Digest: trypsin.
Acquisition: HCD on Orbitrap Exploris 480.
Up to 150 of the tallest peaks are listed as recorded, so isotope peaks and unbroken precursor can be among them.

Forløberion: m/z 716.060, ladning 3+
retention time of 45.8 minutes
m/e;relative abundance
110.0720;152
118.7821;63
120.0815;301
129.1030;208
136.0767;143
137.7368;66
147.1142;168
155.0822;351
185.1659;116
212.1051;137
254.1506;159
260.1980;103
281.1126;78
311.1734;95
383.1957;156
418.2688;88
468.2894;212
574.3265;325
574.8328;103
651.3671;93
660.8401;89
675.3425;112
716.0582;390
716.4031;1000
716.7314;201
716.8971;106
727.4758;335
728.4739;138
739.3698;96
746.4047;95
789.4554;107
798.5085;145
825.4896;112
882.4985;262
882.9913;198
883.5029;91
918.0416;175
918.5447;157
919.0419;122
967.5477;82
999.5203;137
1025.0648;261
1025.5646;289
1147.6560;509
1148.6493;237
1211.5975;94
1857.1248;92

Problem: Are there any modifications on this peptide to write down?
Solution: No reportable modification.

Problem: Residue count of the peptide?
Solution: 21 amino acid residues.

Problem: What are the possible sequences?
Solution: PGVEGELGFLPDHAPLVSALK
Conf.: 0.99
Other possibilities: -

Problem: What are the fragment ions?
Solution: Imm-H at 110.0720, Imm-F at 120.0815, y1-H2O at 129.1030, y1 at 147.1142, b2 at 155.0822, b3 at 254.1506, y2 at 260.1980, b4 at 383.1957, y4 at 418.2688, y9++ at 468.2894, y11++ at 574.3265, y11++ isotope at 574.8328, prec+++ at 716.0582, y7 at 727.4758, y7 isotope at 728.4739, b8 at 739.3698, y15++ at 789.4554, y8 at 798.5085, y17++ at 882.4985, b10 at 999.5203, y20++ at 1025.0648, y20++ isotope at 1025.5646, y11 at 1147.6560, y11 isotope at 1148.6493, b12 at 1211.5975

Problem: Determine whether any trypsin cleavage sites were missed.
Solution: Zero missed sites.